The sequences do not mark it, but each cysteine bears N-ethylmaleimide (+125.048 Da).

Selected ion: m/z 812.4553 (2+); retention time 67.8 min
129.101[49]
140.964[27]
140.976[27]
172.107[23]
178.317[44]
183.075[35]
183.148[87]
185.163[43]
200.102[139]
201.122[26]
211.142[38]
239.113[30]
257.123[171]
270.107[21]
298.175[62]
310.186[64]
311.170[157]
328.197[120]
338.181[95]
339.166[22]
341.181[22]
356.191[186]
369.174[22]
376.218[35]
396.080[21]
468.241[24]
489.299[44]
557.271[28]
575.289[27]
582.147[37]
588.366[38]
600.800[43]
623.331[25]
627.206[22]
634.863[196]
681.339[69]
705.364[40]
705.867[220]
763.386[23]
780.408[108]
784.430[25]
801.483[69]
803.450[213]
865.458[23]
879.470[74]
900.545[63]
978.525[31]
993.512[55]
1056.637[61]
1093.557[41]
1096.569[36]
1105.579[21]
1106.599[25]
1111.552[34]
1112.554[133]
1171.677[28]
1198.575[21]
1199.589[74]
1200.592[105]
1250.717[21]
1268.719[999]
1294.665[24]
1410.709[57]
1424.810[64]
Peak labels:
376.218  y3 +TQK
489.299  y4 +L
588.366  y5 +V
801.483  y7 +NV
900.545  y8 +V
1056.637  y10 +GV
1171.677  y11 +D
1268.719  y12 +P
634.863  y12^2
1424.810  y14 +GV
200.102  b2 +QA
257.123  b3 +G
356.191  b4 +V
129.101  y1-18
1250.717  y12-18
183.075  b2-17
239.113  b3-18
338.181  b4-18
339.166  b4-17
172.107  a2
328.197  a4
803.450  precursor-18^2
270.107  internal PDG
369.174  internal GVPD
468.241  internal PDGVV
Top hit: QAGVPDGVVNVVLTQK, confident, 99%
Molecular formula: C71H122N20O23 | Cleavages seen: 10 of 15 | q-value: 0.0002 | Neutral mass: 1622.896 Da | Residues the ladder does not order: Q1-A2, G7-V8, N10-V11, T14-K16

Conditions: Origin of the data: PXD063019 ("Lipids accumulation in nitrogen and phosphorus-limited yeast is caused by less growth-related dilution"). The study's record names Yarrowia lipolytica and Rhodotorula toruloides. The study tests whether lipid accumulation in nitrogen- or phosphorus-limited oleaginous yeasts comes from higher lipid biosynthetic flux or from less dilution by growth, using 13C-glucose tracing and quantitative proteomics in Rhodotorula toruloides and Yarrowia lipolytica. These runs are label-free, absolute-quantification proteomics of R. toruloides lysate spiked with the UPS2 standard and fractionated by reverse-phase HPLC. The sample: strain: IFO0880; material: cells; method: label-free data-dependent acquisition, Orbitrap Fusion Lumos. Protease for the digest: trypsin. Fragmentation used: HCD.